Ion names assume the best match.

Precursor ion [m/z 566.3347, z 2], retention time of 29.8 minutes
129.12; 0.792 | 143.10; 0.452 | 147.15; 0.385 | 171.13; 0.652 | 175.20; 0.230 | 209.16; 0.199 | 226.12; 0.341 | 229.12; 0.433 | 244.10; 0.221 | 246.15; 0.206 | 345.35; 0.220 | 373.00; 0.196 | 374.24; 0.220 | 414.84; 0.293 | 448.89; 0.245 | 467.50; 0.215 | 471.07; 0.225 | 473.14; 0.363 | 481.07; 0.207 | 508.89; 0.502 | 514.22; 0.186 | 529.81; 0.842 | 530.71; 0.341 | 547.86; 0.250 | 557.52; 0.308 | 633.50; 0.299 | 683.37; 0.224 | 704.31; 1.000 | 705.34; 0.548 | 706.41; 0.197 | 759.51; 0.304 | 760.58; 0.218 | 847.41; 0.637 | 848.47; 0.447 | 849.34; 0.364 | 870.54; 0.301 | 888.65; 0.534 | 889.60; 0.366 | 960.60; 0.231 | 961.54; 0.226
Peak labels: 129.12 [y1-H2O], 147.15 [y1], 226.12 [b2-H2O], 244.10 [b2], 246.15 [y2], 345.35 [y3], 373.00 [b3], 508.89 [y9 2+], 557.52 [p-H2O 2+], 759.51 [y7], 888.65 [y8], 889.60 [y8 isotope]
Peptide: DKESLTLVVK [99%]
Modified residues: none; Molecular formula: C50H90N12O17; Theoretical neutral mass: 1130.6547 Da; Error: +0.1 ppm; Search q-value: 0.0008; Measured neutral mass: 1130.655 Da; Stretches of unproven order: S4-L7

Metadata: The sample was taken from Arabidopsis thaliana. Recorded for this sample: treatment: CLE45 peptide; material: seedlings; dose: 20 nM; time: 2 h treatment; extract: anti-GFP immunoprecipitate, MAKR5 gel band 60-100 kDa. enzyme=trypsin. Acquired on Orbitrap Fusion. Expect fragment mass errors of up to 0.5 m/z.